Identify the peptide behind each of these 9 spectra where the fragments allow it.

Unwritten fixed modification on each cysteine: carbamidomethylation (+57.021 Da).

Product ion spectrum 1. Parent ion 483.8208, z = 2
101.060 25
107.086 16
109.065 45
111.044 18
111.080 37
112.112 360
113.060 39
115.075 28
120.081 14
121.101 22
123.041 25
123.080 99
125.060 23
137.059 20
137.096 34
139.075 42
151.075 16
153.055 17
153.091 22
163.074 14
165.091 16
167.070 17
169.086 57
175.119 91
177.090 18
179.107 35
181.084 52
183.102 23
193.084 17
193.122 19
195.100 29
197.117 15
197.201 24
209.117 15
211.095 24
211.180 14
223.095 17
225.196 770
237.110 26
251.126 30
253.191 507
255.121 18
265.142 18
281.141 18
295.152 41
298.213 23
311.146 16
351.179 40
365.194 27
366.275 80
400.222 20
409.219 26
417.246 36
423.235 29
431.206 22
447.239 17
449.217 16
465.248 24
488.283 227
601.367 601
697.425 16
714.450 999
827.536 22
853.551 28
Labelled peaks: 175.119 y1; 417.246 y3; 488.283 y4; 601.367 y5; 714.450 y6; 827.536 y7; 253.191 b2; 366.275 b3; 400.222 y3-17; 697.425 y6-17; 112.112 a1; 225.196 a2; 298.213 int. ILA
What it could be:
#1 [Delta:H(2)C(2)]-LLILALER 0.85
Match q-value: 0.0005

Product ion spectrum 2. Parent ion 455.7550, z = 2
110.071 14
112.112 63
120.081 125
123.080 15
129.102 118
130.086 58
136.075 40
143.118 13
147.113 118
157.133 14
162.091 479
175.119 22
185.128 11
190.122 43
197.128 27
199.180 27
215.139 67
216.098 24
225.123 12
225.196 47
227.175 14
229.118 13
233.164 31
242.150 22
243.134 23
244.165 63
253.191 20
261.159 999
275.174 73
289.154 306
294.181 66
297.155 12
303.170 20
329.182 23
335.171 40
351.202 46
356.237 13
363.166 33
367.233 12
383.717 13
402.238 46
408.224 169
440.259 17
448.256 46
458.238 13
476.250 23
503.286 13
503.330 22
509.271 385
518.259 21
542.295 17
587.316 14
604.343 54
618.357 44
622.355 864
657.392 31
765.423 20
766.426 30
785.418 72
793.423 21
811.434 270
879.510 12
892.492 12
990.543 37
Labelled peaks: 147.113 y1; 294.181 y2; 351.202 y3; 408.224 y4; 509.271 y5; 622.355 y6; 785.418 y7; 289.154 b2; 402.238 b3; 503.286 b4; 129.102 y1-18; 130.086 y1-17; 604.343 y6-18; 303.170 y6-17^2+; 542.295 b5-18; 261.159 a2; 197.128 int. LT-18; 215.139 int. LT; 216.098 int. TGG; 329.182 int. LTGG; 363.166 int. TGGF; 120.081 immonium F; 136.075 immonium Y
What it could be:
#1 [Delta:H(2)C(2)]-VYLTGGFK 0.50

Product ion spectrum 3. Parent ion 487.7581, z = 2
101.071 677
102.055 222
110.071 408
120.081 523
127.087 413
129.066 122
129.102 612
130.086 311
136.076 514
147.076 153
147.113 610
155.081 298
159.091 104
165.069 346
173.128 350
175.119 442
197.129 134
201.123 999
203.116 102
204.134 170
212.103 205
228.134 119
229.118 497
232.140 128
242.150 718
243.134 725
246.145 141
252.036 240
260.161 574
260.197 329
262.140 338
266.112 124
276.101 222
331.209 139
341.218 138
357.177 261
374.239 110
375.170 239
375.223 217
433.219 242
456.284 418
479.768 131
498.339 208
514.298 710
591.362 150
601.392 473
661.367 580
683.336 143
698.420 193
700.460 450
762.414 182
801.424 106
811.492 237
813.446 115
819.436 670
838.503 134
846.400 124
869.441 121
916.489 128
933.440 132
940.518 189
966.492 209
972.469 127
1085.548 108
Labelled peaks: 175.119 y1; 514.298 y4; 661.367 y5; 762.414 y6; 819.436 y7; 916.489 y8; 155.081 b2; 212.103 b3; 801.424 y7-18; 127.087 a2; 102.055 immonium E; 120.081 immonium F
What it could be:
#1 GPGTFPLER as its M+1 isotope 0.99
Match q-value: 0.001

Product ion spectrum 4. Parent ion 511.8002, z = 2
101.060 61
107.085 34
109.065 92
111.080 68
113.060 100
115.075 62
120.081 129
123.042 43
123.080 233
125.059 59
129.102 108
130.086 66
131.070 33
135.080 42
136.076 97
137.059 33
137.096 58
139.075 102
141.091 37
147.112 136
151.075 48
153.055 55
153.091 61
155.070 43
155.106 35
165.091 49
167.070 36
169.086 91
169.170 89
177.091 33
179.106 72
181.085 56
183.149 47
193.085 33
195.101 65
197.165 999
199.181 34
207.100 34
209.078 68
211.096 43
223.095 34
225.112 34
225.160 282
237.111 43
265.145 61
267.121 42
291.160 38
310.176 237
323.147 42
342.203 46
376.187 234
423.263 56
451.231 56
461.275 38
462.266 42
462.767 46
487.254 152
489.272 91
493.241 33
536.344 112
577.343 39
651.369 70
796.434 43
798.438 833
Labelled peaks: 147.112 y1; 310.176 y2; 423.263 y3; 536.344 y4; 651.369 y5; 798.438 y6; 225.160 b2; 487.254 b4; 129.102 y1-18; 130.086 y1-17; 197.165 a2; 342.203 int. DLL; 376.187 int. FDL; 489.272 int. FDLL; 120.081 immonium F; 136.076 immonium Y
What it could be:
#1 [Delta:H(2)C(2)]-VVFDLLYK 0.85
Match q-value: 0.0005

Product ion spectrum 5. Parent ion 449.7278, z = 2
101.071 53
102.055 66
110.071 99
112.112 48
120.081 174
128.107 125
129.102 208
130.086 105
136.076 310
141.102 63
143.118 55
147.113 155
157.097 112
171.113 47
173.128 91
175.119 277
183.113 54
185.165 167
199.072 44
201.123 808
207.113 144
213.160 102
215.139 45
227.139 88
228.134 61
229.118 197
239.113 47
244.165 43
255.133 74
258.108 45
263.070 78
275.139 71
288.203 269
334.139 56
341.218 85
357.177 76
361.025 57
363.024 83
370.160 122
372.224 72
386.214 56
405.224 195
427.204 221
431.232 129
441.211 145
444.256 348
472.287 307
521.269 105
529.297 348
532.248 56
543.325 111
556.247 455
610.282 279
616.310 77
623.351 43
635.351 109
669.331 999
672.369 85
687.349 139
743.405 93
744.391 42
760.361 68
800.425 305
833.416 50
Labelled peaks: 175.119 y1; 427.204 y3; 556.247 y4; 669.331 y5; 229.118 b2; 201.123 a2; 102.055 immonium E; 110.071 immonium H
What it could be:
#1 DILEHDR as its M+1 isotope 0.95
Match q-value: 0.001

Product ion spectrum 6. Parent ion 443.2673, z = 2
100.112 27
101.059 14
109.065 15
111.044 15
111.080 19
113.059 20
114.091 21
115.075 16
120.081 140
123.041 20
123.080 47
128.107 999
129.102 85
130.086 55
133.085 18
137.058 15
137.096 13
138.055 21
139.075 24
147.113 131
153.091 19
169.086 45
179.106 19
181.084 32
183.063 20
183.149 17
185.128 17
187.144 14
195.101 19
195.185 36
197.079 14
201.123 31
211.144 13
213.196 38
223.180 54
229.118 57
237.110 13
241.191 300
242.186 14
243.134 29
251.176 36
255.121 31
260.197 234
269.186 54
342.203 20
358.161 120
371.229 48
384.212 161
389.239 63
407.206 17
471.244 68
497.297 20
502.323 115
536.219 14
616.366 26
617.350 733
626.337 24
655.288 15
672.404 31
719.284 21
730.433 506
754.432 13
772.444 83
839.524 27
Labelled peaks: 147.113 y1; 260.197 y2; 389.239 y3; 502.323 y4; 617.350 y5; 730.433 y6; 269.186 b2; 384.212 b3; 497.297 b4; 626.337 b5; 129.102 y1-18; 130.086 y1-17; 242.186 y2-18; 371.229 y3-18; 251.176 b2-18; 128.107 a1; 241.191 a2; 201.123 int. LD-28; 229.118 int. LD; 243.134 int. IE; 342.203 int. LDI; 358.161 int. DIE; 471.244 int. LDIE
What it could be:
#1 [Acetyl]-ILDIELK 0.25
#2 [Acetyl]-LIDLELK 0.25
#3 [Acetyl]-IIDLEIK 0.25

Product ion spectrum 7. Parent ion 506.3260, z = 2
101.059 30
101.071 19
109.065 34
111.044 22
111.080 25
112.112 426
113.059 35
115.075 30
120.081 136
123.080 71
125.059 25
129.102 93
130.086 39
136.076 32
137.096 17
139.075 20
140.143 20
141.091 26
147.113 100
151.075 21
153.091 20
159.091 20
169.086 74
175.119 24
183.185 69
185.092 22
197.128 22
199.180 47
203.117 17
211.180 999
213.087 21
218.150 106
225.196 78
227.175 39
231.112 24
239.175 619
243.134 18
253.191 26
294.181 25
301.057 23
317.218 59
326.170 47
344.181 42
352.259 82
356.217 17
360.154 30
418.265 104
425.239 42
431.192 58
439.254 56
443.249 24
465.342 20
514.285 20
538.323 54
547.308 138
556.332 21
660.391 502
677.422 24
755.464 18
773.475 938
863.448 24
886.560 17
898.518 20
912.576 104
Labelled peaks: 147.113 y1; 218.150 y2; 317.218 y3; 418.265 y4; 547.308 y5; 660.391 y6; 773.475 y7; 886.560 y8; 239.175 b2; 352.259 b3; 465.342 b4; 129.102 y1-18; 130.086 y1-17; 755.464 y7-18; 677.422 b6-18; 211.180 a2; 199.180 int. LI-28; 227.175 int. LI; 243.134 int. LE; 326.170 int. LET-18; 344.181 int. LET; 356.217 int. ILE; 443.249 int. LETV
What it could be:
#1 [Delta:H(2)C(2)]-VLILETVAK 0.65

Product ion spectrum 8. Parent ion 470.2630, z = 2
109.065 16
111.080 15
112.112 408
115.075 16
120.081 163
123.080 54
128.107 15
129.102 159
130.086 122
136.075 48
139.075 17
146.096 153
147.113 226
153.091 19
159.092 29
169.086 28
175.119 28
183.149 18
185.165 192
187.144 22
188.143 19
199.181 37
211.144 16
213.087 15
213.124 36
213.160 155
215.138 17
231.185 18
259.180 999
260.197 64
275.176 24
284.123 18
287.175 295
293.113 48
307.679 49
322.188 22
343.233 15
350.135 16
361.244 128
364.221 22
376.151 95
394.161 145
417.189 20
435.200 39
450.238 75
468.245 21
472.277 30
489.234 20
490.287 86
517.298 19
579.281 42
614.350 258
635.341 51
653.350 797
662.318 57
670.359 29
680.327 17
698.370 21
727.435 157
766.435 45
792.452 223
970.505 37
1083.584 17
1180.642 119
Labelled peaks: 147.113 y1; 260.197 y2; 361.244 y3; 490.287 y4; 653.350 y5; 766.435 y6; 287.175 b2; 450.238 b3; 579.281 b4; 680.327 b5; 129.102 y1-18; 130.086 y1-17; 343.233 y3-18; 472.277 y4-18; 635.341 y5-18; 662.318 b5-18; 146.096 a1; 259.180 a2; 187.144 int. TL-28; 215.138 int. TL; 293.113 int. YE; 376.151 int. YET-18; 394.161 int. YET; 120.081 immonium F; 136.075 immonium Y
What it could be:
#1 [Delta:H(2)C(2)]-FLYETLK 0.85
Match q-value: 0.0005

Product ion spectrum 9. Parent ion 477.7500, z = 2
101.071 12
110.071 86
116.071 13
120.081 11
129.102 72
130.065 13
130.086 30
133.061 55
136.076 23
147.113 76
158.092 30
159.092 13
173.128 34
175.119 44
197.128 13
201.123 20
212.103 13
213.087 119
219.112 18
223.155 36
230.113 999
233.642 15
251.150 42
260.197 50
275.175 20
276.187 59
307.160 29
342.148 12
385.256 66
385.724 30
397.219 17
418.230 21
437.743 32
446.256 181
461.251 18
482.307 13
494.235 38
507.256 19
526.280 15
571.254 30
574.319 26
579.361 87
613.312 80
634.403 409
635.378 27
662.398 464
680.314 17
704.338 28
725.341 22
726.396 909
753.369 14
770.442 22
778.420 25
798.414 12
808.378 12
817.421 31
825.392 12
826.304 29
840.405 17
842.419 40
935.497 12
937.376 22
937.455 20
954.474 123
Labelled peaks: 147.113 y1; 446.256 y4; 704.338 y6; 817.421 y7; 251.150 b2; 808.378 b7; 129.102 y1-18; 130.086 y1-17; 201.123 y2-17; 223.155 a2; 954.474 p; 110.071 immonium H
What it could be:
#1 HLEEEVAK 0.25

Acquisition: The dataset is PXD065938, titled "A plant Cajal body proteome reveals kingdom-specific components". The material is from Nicotiana benthamiana. The sample was digested using trypsin. Fragments with a clear isotope pattern were recalculated as singly charged ions.